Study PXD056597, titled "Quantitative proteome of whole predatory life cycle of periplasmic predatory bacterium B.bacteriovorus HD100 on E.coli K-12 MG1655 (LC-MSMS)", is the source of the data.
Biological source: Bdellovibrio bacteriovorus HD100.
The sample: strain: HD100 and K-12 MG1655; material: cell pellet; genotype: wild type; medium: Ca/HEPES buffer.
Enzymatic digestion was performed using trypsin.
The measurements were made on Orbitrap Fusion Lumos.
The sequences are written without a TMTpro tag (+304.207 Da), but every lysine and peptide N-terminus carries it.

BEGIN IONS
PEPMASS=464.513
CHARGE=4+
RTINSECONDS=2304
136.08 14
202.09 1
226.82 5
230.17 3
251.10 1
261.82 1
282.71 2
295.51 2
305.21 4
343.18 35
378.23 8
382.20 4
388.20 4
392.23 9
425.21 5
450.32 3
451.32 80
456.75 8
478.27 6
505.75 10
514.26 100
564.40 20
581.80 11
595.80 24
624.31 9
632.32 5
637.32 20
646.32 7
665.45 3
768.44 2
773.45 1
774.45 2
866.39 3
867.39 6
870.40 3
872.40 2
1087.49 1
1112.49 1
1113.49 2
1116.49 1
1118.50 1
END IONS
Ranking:
1) RANHEDYTIK (confidence 0.99)
PTMs: only the fixed ones
Calculated mass: 1854.0245 Da
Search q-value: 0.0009
From protein: Putative hydrolase (Bd0407, Q6MQQ3)
Measured neutral mass: 1854.023 Da
Ions assigned:
y1: 451.32
y2: 564.40
y2 2+: 282.71
y3: 665.45
b4 2+: 392.23
b4 3+: 261.82
b5 2+: 456.75
b6 2+: 514.26
b6 3+: 343.18
b7 2+: 595.80
b8 2+: 646.32
b6-NH3 2+: 505.75
b8-H2O 2+: 637.32
imm(Y): 136.08
cleaved tag: 305.21